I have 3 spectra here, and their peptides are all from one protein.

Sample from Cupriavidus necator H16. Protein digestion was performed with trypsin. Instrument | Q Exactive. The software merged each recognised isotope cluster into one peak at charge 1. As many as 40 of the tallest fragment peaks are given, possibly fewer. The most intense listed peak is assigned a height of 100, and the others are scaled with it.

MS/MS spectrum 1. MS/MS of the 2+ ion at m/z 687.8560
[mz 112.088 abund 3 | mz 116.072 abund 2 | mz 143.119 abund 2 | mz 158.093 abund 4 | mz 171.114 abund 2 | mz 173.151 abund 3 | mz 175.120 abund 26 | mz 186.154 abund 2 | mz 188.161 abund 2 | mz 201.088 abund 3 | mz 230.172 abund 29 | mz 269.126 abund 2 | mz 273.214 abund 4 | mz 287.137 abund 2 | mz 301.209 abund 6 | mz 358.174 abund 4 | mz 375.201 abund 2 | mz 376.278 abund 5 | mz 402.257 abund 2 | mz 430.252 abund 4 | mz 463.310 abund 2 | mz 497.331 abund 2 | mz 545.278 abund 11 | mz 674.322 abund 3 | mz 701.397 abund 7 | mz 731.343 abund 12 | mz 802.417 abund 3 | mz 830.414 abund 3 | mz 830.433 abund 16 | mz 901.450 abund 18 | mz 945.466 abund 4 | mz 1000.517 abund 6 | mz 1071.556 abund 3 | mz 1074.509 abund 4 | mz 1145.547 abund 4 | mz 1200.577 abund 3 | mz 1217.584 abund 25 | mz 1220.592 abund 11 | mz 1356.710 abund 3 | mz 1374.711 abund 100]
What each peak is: 175.120 = y1, 375.201 = y3, 701.397 = y7, 830.433 = y8, 945.466 = y9, 1074.509 = y10, 301.209 = b1, 430.252 = b2, 545.278 = b3, 674.322 = b4, 731.343 = b5, 830.414 = b6, 901.450 = b7, 1000.517 = b8, 1071.556 = b9, 158.093 = y1-NH3, 287.137 = y2-NH3, 358.174 = y3-NH3, 273.214 = a1, 402.257 = a2, 802.417 = a6, 1374.711 = precursor, 143.119 = internal-VA-CO, 171.114 = internal-VA, 201.088 = internal-AE, 112.088 = R-NH3 immonium, 230.172 = whole tag
Candidates, best first: {"[TMT6plex]-AEDEGVAVAER": "99%"}

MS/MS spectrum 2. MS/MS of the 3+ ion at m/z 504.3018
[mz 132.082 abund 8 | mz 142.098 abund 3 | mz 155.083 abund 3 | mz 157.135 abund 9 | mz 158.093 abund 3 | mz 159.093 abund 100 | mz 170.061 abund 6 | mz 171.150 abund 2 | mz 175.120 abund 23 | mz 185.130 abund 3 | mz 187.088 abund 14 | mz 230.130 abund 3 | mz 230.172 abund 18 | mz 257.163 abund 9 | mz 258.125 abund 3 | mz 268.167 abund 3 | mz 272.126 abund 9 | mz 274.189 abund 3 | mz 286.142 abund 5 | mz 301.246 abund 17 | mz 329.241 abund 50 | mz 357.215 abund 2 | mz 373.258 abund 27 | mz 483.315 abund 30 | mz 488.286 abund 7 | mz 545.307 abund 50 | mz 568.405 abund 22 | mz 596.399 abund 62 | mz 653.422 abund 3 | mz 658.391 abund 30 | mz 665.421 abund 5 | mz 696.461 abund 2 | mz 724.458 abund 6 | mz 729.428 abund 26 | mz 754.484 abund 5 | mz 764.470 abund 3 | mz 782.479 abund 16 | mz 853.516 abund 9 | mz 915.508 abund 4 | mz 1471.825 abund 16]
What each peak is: 175.120 = y1, 274.189 = y2, 373.258 = y3, 488.286 = y4, 545.307 = y5, 658.391 = y6, 729.428 = y7, 915.508 = y8, 329.241 = b1, 483.315 = b3, 596.399 = b4, 782.479 = b5, 853.516 = b6, 158.093 = y1-NH3, 257.163 = y2-NH3, 764.470 = b5-H2O, 301.246 = a1, 568.405 = a4, 754.484 = a5, 155.083 = internal-PG, 157.135 = internal-AI-CO, 185.130 = internal-AI, 230.130 = internal-WA-CO, 258.125 = internal-WA, 268.167 = internal-PGL, 272.126 = internal-GDV, 286.142 = internal-IGD, 159.093 = W immonium, 230.172 = whole tag
Candidates, best first: {"[TMT6plex]-VPGLWAIGDVVR": "99%"}

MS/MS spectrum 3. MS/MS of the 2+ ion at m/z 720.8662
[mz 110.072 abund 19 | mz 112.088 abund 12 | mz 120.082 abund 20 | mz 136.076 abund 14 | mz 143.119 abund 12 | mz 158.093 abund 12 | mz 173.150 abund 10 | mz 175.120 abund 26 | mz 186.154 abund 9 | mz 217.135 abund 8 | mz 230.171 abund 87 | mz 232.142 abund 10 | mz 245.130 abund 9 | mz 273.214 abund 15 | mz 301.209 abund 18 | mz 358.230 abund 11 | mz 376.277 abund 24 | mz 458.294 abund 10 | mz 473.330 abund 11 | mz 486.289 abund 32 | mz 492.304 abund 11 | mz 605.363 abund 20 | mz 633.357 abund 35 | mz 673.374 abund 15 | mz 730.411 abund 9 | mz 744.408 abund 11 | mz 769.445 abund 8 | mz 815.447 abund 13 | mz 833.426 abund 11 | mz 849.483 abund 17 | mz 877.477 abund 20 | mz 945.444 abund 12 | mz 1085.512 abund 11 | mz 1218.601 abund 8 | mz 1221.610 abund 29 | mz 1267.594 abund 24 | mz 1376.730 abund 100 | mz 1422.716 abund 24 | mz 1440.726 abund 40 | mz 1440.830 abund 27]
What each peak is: 175.120 = y1, 232.142 = y2, 301.209 = b1, 358.230 = b2, 486.289 = b3, 633.357 = b4, 730.411 = b5, 877.477 = b6, 158.093 = y1-NH3, 273.214 = a1, 458.294 = a3, 605.363 = a4, 849.483 = a6, 1440.726 = precursor, 112.088 = R-NH3 immonium, 120.082 = F immonium, 230.171 = whole tag
Candidates, best first: {"[TMT6plex]-AGQFPFM[Oxidation]ANGR": "99%"}

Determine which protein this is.
Dihydrolipoyl dehydrogenase (odhL, P52992).

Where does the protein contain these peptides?
VPGLWAIGDVVR (313-324), AEDEGVAVAER (332-342), AGQFPFMANGR (384-394).

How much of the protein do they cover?
7% of the sequence (34 out of 474 residues).